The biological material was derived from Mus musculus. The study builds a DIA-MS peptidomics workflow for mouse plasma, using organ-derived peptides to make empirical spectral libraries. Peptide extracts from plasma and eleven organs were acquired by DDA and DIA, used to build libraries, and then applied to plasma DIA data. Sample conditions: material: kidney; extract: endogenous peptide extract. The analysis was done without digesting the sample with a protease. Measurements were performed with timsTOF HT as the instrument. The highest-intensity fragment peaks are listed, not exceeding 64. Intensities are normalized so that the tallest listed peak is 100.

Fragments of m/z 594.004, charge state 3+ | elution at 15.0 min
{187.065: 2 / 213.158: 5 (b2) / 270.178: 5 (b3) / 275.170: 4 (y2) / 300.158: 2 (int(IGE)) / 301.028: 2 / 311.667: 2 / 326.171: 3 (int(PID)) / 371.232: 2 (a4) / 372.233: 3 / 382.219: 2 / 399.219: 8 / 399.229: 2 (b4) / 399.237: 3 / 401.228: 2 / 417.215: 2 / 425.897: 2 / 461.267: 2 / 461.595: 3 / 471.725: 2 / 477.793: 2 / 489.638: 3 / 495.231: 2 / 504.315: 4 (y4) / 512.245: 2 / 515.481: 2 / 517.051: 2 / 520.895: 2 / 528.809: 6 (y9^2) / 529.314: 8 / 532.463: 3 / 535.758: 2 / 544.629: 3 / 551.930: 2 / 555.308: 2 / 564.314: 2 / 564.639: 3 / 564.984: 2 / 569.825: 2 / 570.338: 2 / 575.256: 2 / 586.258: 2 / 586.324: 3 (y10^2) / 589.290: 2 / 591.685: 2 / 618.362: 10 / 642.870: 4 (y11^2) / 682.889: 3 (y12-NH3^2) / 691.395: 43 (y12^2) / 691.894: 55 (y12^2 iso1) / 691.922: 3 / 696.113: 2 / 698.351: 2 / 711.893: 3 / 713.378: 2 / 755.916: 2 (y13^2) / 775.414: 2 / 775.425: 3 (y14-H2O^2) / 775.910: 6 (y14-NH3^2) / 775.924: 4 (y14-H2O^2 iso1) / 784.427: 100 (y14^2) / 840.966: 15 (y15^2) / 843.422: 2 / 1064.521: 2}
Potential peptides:
  VIGEPIDERGPIKTKQ | 99%
Modified residues: none
Chemical formula: C78H134N22O25
Explained intensity: 70%
Backbone bonds with an ion: 9 of 15
Measured neutral mass: 1778.990 Da
Residues whose order the peaks leave open: E8-I12, K13-T14, K15-Q16